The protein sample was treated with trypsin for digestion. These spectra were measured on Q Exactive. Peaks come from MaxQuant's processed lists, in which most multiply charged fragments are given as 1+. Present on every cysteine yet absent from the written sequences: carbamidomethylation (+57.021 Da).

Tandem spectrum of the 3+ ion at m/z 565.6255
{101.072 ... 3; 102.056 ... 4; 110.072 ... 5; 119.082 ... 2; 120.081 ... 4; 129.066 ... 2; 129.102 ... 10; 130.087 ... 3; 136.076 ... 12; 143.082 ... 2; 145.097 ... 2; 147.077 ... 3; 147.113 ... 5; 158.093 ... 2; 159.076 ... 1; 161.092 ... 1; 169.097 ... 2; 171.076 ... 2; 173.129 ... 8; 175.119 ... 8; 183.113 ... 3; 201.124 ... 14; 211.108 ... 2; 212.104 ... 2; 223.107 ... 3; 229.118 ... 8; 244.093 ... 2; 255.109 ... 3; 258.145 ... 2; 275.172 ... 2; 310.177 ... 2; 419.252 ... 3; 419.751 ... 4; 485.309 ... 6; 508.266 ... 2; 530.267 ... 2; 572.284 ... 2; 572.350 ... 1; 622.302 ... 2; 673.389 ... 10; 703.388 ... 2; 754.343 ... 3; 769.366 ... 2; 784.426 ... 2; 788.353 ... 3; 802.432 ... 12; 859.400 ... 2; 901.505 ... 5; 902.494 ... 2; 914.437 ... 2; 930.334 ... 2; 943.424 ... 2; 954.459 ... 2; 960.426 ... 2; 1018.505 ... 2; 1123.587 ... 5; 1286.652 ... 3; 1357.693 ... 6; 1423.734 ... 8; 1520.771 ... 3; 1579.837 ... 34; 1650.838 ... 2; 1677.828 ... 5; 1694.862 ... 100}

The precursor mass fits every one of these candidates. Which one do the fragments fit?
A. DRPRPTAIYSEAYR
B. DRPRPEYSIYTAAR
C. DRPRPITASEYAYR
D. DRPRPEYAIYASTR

C
Matches among the b and y ions: 7 for A, 5 for B, 9 for C and 5 for D.

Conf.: very high
Assigned peaks:
175.119,y1
572.284,y4
788.353,y6
859.400,y7
1423.734,y12
1579.837,y13
1123.587,b10
1286.652,b11
1357.693,b12
158.093,y1-NH3
943.424,y8-NH3
255.109,b2-NH3
508.266,b4-NH3
1694.862,parent
102.056,E immonium
136.076,Y immonium